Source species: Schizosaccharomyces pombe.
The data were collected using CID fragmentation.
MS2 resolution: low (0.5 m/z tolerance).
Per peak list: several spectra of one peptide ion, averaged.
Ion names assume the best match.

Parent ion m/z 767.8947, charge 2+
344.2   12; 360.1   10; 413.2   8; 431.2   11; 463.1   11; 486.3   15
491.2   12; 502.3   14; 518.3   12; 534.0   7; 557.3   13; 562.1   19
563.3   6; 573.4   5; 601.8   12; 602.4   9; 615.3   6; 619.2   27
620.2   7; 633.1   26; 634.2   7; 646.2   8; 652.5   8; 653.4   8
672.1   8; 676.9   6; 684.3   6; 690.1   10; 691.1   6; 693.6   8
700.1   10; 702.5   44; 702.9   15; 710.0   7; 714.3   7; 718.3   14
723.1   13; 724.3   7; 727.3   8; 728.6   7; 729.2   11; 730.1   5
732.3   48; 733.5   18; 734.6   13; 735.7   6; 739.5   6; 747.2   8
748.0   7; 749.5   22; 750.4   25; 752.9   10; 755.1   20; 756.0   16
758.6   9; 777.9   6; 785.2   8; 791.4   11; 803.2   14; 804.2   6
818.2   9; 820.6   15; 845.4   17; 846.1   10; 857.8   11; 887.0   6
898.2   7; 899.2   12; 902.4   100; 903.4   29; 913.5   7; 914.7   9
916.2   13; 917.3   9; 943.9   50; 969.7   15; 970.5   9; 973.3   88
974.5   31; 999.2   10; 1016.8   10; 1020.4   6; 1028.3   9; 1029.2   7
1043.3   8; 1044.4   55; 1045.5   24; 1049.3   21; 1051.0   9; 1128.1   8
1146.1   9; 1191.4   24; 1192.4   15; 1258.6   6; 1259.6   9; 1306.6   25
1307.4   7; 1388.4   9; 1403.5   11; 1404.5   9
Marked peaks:
463.1: a4
491.2: b4
518.3: y4
562.1: b5
619.2: y5
620.2: y5 iso1
633.1: b6
634.2: b6 iso1
672.1: b7-H2O
690.1: b7
702.5: y13++
714.3: y6-H2O
732.3: y6
785.2: b8-H2O
803.2: b8
804.2: b8 iso1
845.4: y7
902.4: y8
903.4: y8 iso1
973.3: y9
1044.4: y10
1045.5: y10 iso1
1191.4: y11
1192.4: y11 iso1
1259.6: b12
1306.6: y12
1307.4: y12 iso1
1403.5: y13
1404.5: y13 iso1
Hits:
1. MPDFAAGLLTELEK 99%
Mods: none
Monoisotopic mass: 1533.7749 Da
Explained intensity: 47%
Cleavages seen: 11 of 13
Taxon: Schizosaccharomyces pombe